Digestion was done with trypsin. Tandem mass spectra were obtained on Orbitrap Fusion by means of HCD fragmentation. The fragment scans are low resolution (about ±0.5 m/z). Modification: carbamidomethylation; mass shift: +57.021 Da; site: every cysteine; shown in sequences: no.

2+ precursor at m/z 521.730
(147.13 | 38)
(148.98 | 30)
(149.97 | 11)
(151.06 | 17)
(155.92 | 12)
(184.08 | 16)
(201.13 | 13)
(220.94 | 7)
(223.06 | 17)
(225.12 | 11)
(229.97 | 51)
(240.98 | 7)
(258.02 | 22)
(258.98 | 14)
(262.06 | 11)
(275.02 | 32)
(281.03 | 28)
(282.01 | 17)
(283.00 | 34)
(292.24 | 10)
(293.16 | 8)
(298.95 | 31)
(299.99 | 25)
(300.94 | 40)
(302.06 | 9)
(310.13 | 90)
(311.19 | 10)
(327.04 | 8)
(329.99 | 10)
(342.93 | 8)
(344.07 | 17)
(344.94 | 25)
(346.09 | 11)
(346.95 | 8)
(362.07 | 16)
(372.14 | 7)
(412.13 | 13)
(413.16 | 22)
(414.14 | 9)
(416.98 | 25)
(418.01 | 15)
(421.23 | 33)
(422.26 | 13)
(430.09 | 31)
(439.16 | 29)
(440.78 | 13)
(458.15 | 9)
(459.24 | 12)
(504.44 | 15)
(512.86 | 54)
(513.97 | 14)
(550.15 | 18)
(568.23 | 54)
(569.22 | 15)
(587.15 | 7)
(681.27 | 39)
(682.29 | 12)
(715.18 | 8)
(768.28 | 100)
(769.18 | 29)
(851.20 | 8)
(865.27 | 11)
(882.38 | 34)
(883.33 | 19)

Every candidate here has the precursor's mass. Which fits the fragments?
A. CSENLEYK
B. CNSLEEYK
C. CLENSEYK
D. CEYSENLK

It's B: CNSLEEYK. Tally of matched b and y ions: 4 for A, 9 for B, 5 for C and 2 for D.

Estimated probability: 99%
Marked peaks:
768.28,y6
310.13,y2
512.86,precursor-H2O^2
568.23,y4
681.27,y5
147.13,y1
882.38,y7
275.02,b2
439.16,y3
769.18,y6 isotope
344.94,b3-NH3
258.02,b2-NH3
883.33,y7 isotope
344.07,b3-H2O
362.07,b3
569.22,y4 isotope
682.29,y5 isotope
458.15,b4-NH3
715.18,b6-H2O
587.15,b5-NH3